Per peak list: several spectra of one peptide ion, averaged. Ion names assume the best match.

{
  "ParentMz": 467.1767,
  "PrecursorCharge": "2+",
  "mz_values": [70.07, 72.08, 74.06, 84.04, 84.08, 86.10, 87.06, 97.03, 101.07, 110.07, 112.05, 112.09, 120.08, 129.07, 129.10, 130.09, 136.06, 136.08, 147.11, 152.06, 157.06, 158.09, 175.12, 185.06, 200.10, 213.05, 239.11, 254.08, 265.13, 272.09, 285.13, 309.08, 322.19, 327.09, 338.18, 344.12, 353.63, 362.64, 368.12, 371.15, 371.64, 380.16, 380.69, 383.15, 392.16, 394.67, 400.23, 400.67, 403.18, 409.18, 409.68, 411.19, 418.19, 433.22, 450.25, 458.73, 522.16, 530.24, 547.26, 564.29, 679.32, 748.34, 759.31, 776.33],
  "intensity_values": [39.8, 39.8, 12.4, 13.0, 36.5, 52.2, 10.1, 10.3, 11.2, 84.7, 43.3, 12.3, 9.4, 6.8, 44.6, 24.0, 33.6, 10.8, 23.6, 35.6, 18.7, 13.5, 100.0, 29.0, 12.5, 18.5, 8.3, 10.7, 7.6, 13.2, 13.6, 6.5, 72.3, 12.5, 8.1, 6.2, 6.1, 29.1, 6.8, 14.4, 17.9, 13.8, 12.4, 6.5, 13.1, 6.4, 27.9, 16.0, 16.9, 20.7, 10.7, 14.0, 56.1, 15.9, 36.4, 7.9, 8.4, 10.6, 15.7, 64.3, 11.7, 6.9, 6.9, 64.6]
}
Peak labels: 84.04 imm Q-NH3; 87.06 imm N; 101.07 imm Q; 112.09 imm R-NH3; 120.08 imm F; 157.06 b2-H3PO4; 158.09 y1-NH3; 175.12 y1; 272.09 b3-H3PO4; 322.19 y2; 418.19 p-H3PO4 2+; 433.22 y3-NH3; 450.25 y3; 547.26 y4-NH3; 564.29 y4; 679.32 y5; 748.34 y6-H3PO4
Candidate: SS[Phospho]DNQFR [0.75]; or S[Phospho]SDNQFR [0.25]
Protein match: UPF0339 protein YegP (yegP, P76402); Residues: 10-16; Protein's organism: Escherichia coli

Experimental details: The sample under study is from Escherichia coli. Ions fragmented via HCD.